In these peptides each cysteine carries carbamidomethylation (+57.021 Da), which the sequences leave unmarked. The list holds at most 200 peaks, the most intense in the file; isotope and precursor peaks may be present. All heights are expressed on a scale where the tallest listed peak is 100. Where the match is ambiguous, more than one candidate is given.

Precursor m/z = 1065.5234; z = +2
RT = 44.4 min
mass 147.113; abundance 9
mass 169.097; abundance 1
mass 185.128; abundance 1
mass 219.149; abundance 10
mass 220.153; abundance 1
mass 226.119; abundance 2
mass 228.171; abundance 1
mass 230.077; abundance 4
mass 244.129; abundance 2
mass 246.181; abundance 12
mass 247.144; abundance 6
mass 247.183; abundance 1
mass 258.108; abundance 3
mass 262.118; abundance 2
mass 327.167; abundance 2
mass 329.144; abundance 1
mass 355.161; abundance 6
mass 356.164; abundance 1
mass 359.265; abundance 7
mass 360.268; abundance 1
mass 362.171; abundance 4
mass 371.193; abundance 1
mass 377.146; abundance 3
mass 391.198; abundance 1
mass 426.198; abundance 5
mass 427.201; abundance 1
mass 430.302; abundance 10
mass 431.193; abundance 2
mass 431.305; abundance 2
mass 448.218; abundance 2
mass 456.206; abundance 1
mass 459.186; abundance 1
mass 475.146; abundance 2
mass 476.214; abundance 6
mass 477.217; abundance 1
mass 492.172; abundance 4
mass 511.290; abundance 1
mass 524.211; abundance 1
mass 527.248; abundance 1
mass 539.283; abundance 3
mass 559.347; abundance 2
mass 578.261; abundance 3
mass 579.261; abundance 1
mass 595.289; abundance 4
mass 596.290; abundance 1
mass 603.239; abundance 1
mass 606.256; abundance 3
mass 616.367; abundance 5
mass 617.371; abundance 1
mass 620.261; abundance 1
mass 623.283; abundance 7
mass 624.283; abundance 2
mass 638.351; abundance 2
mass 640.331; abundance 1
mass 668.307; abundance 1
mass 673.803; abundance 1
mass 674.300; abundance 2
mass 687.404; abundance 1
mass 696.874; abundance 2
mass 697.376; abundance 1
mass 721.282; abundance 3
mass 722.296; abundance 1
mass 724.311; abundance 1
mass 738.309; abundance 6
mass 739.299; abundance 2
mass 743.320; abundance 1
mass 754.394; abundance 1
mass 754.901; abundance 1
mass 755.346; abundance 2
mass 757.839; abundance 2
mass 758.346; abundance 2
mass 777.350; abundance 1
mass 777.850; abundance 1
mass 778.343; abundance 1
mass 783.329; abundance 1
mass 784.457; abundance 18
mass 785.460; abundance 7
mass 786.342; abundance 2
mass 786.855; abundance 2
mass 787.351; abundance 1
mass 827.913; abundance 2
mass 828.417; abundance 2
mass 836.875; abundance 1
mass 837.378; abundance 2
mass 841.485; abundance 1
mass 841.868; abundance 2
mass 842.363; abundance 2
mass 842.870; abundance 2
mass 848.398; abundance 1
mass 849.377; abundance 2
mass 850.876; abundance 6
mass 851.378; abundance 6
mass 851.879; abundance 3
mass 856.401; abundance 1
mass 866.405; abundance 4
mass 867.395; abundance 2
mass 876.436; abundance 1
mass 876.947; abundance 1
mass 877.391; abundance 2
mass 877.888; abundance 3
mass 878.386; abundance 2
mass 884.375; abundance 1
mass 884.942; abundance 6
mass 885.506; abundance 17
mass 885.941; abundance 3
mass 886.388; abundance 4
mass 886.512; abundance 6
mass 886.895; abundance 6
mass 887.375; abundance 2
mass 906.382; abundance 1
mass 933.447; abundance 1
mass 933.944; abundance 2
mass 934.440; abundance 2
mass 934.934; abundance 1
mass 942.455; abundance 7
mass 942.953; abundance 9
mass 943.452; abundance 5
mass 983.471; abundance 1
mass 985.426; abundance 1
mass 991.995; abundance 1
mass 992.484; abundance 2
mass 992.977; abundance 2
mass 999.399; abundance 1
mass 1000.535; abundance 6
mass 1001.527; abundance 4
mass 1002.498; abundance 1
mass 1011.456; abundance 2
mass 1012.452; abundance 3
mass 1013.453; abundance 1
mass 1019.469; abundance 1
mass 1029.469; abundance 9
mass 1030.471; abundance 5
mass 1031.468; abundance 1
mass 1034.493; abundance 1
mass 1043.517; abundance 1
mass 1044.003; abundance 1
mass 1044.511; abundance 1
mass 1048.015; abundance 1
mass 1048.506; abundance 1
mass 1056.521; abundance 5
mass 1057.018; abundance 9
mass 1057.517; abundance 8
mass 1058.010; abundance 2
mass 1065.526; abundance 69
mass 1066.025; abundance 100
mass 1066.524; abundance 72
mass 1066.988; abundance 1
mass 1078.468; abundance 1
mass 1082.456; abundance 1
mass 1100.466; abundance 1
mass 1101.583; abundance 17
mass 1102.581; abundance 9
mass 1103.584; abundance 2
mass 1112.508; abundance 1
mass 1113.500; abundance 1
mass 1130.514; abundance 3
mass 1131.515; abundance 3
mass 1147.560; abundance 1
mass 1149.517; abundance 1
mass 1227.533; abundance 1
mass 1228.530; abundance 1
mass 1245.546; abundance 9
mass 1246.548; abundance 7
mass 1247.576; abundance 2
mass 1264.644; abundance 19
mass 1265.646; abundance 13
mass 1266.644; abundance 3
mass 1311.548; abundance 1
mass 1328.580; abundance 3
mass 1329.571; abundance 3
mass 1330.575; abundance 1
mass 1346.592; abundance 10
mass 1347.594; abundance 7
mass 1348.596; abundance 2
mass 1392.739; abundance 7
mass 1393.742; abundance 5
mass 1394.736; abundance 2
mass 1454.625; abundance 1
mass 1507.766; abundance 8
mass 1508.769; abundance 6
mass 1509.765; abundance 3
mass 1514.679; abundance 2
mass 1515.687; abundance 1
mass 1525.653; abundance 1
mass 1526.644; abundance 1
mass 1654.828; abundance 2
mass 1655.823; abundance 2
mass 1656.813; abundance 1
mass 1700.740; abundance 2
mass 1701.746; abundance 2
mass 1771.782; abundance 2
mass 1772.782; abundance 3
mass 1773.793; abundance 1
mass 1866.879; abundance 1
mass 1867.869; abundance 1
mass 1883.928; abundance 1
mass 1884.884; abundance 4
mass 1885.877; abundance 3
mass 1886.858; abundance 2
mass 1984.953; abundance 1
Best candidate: FVDNFDKYTDTPAGEALVK
Conf.: 99%
Formula: C97H144N22O32
Calculated monoisotopic mass: 2129.0317 Da
Explained intensity: 90%
Bond coverage: 18 of 18
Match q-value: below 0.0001
Taxon: Photorhabdus laumondii
Order not fixed by the main ion series: none
Marked peaks:
| m/z | ion |
|---|---|
| 1066.025 | parent(2+)+i |
| 1066.524 | parent(2+)+2i |
| 1065.526 | parent(2+) |
| 1264.644 | y12 |
| 784.457 | y8 |
| 885.506 | y9 |
| 1101.583 | y11 |
| 1265.646 | y12+i |
| 246.181 | y2 |
| 219.149 | a2 |
| 1346.592 | b11 |
| 430.302 | y4 |
| 1245.546 | b10 |
| 1102.581 | y11+i |
| 942.953 | y17(2+)+i |
| 1057.018 | parent-17(2+) |
| 1029.469 | b8 |
| 147.113 | y1 |
| 1507.766 | y14 |
| 1057.517 | parent-17(2+)+i |
| 1246.548 | b10+i |
| 1392.739 | y13 |
| 942.455 | y17(2+) |
| 1347.594 | b11+i |
| 623.283 | b5 |
| 785.460 | y8+i |
| 359.265 | y3 |
| 355.161 | internal PAGE |
| 738.309 | b6 |
| 1000.535 | y10 |
| 1508.769 | y14+i |
| 247.144 | b2 |
| 850.876 | b15(2+) |
| 886.895 | b16(2+)+i |
| 476.214 | b4 |
| 851.378 | b15(2+)+i |
| 884.942 | y16(2+) |
| 886.512 | y9+i |
| 616.367 | y6 |
| 1030.471 | b8+i |
| 1056.521 | parent-18(2+) |
| 1393.742 | y13+i |
| 426.198 | internal PAGEA |
| 943.452 | y17(2+)+2i |
| 866.405 | b7 |
| 362.171 | b3 |
| 886.388 | b16(2+) |
| 492.172 | internal DNFD |
| 1001.527 | y10+i |
| 595.289 | a5 |
| 230.077 | internal DN |
| 377.146 | internal DNF |
| 1130.514 | b9 |
| 539.283 | internal PAGEAL |
| 851.879 | b15(2+)+2i |
| 1266.644 | y12+2i |
| 1329.571 | b11-17 |
| 1328.580 | b11-18 |
| 1772.782 | b16+i |
| 606.256 | b5-17 |
| 1012.452 | b8-18+i |
| 877.888 | b16-18(2+)+i |
| 721.282 | b6-17 |
| 258.108 | internal AGE |
| 1509.765 | y14+2i |
| 1131.515 | b9+i |
| 1771.782 | b16 |
| 1011.456 | b8-18 |
| 226.119 | internal PAG |
| 877.391 | b16-18(2+) |
| 624.283 | b5+i |
| 1103.584 | y11+2i |
| 1348.596 | b11+2i |
| 1058.010 | parent-17(2+)+2i |
| 841.868 | b15-18(2+) |
| 842.363 | b15-18(2+)+i |
| 696.874 | y13(2+) |
| 992.484 | y18(2+)+i |
| 1655.823 | y15+i |
| 878.386 | b16-18(2+)+2i |
| 1700.740 | b15 |
| 933.944 | y17-18(2+)+i |
| 849.377 | b7-17 |
| 1654.828 | y15 |
| 828.417 | y15(2+)+i |
| 244.129 | internal DK |
| 1701.746 | b15+i |
| 934.440 | y17-18(2+)+2i |
| 431.305 | y4+i |
| 758.346 | b13(2+)+i |
| 559.347 | y5 |
| 867.395 | b7+i |
| 992.977 | y18(2+)+2i |
| 1394.736 | y13+2i |
| 1514.679 | b13 |
| 842.870 | b15-18(2+)+2i |
| 448.218 | a4 |
| 757.839 | b13(2+) |
| 327.167 | internal TPAG |
| 262.118 | internal NF |
| 674.300 | b11(2+)+i |
| 827.913 | y15(2+) |
| 687.404 | y7 |
| 228.171 | y2-18 |
| 1515.687 | b13+i |
| 1031.468 | b8+2i |
| 697.376 | y13(2+)+i |
| 247.183 | y2+i |
| 617.371 | y6+i |
| 1330.575 | b11-17+i |
| 596.290 | a5+i |
| 459.186 | b4-17 |
| 477.217 | b4+i |
| 876.436 | y16-17(2+) |
| 991.995 | y18(2+) |
| 777.350 | b14-18(2+) |
| 220.153 | a2+i |
| 169.097 | internal PA |
| 1228.530 | b10-18+i |
| 329.144 | internal VDN |
| 1656.813 | y15+2i |
| 391.198 | internal FDK |
| 722.296 | b6-17+i |
| 1773.793 | b16+2i |
| 1112.508 | b9-18 |
| 673.803 | b11(2+) |
| 356.164 | internal PAGE+i |
| 934.934 | y17-18(2+)+3i |
| 1113.500 | b9-18+i |
| 1227.533 | b10-18 |
| 777.850 | b14-18(2+)+i |
| 778.343 | b14-18(2+)+2i |
| 360.268 | y3+i |
| 933.447 | y17-18(2+) |
| 876.947 | y16-17(2+)+i |
| 185.128 | internal AL |
| 427.201 | internal PAGEA+i |
| 371.193 | internal GEAL |
| 1013.453 | b8-18+2i |
| 848.398 | b7-18 |

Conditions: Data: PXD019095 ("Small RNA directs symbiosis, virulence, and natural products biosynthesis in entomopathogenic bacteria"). Organism of origin: Photorhabdus laumondii. Cell pellets lysed in deoxycholate buffer, reduced with TCEP, alkylated with chloroacetamide, trypsin digested, desalted on C18 spin columns; nanoLC C18 30 min gradient on Q Exactive Plus, label-free quantification. Digested with trypsin.